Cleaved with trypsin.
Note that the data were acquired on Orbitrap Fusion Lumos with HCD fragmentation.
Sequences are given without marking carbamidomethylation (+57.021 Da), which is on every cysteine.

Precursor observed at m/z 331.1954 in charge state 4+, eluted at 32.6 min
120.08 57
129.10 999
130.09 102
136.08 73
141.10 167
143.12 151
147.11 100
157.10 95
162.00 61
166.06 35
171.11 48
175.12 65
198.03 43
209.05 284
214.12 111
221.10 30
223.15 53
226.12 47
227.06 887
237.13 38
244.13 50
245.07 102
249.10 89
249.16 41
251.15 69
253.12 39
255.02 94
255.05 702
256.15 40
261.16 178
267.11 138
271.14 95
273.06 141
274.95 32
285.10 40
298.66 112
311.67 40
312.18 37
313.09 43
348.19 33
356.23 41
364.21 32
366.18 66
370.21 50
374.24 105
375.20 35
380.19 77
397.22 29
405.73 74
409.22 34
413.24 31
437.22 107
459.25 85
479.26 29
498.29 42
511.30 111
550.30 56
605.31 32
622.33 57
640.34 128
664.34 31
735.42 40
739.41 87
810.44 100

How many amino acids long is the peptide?
11 residues long.

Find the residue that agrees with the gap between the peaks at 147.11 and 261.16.
For a gap of 114.05, the match is asparagine (N), with residue mass 114.04.

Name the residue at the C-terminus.
Lysine (K)

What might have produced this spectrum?
GVLK(+114.04)AVEHINK
Estimated confidence: very strong

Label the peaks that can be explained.
129.10 = a(2); 261.16 = y(2); 640.34 = y(5); 511.30 = y(4); 214.12 = y(5)+++; 437.22 = int AVEH; 374.24 = y(3); 130.09 = y(1)-NH3; 810.44 = y(7); 147.11 = y(1); 157.10 = b(2); 739.41 = y(6); 380.19 = int EHI; 405.73 = y(7)++; 366.18 = int VEH; 622.33 = y(5)-H2O; 244.13 = y(2)-NH3; 356.23 = y(3)-H2O; 311.67 = y(5)-H2O++; 256.15 = y(4)++; 397.22 = y(7)-NH3++

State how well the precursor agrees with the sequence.
The error is +0.8 ppm, given a calculated m/z of 331.1951.

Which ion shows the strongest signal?
Peak m/z 129.10 -> a(2): the first 2 residues (GV), charge 1+, minus CO.

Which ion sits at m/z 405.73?
It is y(7)++ at m/z 405.73: the last 7 residues (AVEHINK), charge 2+.

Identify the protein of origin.
Beta-enolase (Eno3, P21550), residues 61 to 71.